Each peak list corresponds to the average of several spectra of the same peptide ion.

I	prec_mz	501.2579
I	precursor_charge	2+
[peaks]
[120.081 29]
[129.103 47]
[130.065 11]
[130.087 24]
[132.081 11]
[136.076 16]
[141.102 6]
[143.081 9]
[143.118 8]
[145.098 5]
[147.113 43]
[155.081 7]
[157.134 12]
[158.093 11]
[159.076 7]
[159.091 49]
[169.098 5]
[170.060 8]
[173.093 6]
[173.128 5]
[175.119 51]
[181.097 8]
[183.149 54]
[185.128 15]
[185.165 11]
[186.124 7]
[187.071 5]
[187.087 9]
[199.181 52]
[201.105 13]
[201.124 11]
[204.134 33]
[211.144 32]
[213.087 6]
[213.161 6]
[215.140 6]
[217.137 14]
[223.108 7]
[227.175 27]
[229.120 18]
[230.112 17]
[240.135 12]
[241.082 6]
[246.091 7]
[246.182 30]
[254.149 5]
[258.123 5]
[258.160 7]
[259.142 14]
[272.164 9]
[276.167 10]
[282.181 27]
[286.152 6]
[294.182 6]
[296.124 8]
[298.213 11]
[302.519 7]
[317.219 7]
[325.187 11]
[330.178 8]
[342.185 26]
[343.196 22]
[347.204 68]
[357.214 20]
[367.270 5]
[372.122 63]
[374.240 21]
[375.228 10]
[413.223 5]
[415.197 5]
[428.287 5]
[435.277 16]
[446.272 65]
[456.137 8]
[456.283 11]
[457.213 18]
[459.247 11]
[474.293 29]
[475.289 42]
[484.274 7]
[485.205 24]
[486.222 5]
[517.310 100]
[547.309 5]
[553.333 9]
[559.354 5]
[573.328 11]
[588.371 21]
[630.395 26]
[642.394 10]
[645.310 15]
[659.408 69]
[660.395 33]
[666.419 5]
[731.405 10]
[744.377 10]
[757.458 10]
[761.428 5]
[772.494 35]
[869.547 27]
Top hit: Q[Gln->pyro-Glu]EMLAVATR
ID confidence: secure
Taxon: Escherichia coli
Stretches of unproven order: Q1-E2
Labelled peaks: 158.093 (y_1-NH3), 175.119 (y_1), 213.087 (a_2), 241.082 (b_2), 254.149 (VAT-H2O internal), 258.160 (y_2-H2O), 259.142 (y_2-NH3), 272.164 (VAT internal), 276.167 (y_2), 330.178 (y_3-NH3), 343.196 (AVAT internal), 347.204 (y_3), 372.122 (b_3), 446.272 (y_4), 457.213 (a_4), 485.205 (b_4), 517.310 (y_5), 630.395 (y_6), 761.428 (y_7)

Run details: Species of origin: Escherichia coli. Which fragmentation method? HCD.